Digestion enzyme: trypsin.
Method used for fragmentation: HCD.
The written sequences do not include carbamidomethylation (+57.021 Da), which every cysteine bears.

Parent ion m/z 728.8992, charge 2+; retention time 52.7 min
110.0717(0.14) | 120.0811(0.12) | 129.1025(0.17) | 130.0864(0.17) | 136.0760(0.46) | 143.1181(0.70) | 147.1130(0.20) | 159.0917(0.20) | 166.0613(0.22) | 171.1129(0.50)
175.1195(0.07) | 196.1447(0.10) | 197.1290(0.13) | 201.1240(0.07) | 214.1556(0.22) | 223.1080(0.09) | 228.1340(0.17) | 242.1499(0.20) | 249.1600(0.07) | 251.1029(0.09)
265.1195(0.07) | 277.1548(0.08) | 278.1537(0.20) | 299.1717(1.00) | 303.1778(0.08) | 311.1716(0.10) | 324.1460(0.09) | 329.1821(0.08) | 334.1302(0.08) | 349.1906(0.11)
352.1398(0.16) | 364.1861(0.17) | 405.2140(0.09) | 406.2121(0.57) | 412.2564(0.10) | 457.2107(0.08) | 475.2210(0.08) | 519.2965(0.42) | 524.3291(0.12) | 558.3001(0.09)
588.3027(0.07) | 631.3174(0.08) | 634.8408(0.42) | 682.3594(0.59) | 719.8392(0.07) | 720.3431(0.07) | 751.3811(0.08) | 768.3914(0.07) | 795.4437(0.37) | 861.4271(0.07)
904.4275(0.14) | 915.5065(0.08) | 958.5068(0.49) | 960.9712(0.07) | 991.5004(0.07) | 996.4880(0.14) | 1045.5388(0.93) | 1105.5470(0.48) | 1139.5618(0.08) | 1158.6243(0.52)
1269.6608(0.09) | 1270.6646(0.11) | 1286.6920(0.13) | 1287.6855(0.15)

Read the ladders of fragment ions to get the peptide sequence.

Charge 2+ and m/z 728.8992 put the neutral mass of the precursor at 1455.784 Da.

Stepping through the y ions from the C-terminus, beginning from water plus a proton (19.018):
y1 147.1130: +128.0952 = K
y2 278.1537: +131.0407 = M
y3 349.1906: +71.0369 = A
y4 406.2121: +57.0215 = G
y5 519.2965: +113.0844 = L/I
y6 682.3594: +163.0629 = Y
y7 795.4437: +113.0843 = L/I
y8 958.5068: +163.0631 = Y
y9 1045.5388: +87.0320 = S
y10 1158.6243: +113.0855 = L/I
y11 1286.6920: +128.0677 = Q
From the final y ion to the full peptide (MH+): 170.10 = a gap consistent with A + V, or G + L/I

In the b series, reading runs from the N-terminus and begins at a proton (1.007):
b2 171.1129: +170.1056 = a gap consistent with A + V, or G + L/I
b3 299.1717: +128.0588 = Q
b4 412.2564: +113.0847 = L/I

Result: <170.1056>QLSYLYLGAMK, incomplete where a mass is shown. I and L are not distinguished.

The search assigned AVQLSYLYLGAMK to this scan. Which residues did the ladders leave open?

- AV: calculated 170.106, observed 170.1056
Whole peptide: calculated 1455.780 Da, measured 1455.784.

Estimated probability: 99%
Annotated peaks: 129.10 = y1-18; 130.09 = y1-17; 136.08 = imm Y; 143.12 = a2; 147.11 = y1; 171.11 = b2; 201.12 = int LS; 214.16 = int QL-28; 223.11 = int SY-28; 228.13 = int VQ; 242.15 = int QL; 249.16 = int YL-28; 251.10 = int SY; 277.15 = int YL; 278.15 = y2; 299.17 = b3; 311.17 = int QLS-18; 329.18 = int QLS; 349.19 = y3; 364.19 = int LSY; 405.21 = int YLGA; 406.21 = y4; 412.26 = b4; 519.30 = y5; 634.84 = y11-18^2+; 682.36 = y6; 795.44 = y7; 958.51 = y8; 1045.54 = y9; 1158.62 = y10; 1269.66 = y11-17; 1270.66 = y11-17 isotope; 1286.69 = y11; 1287.69 = y11 isotope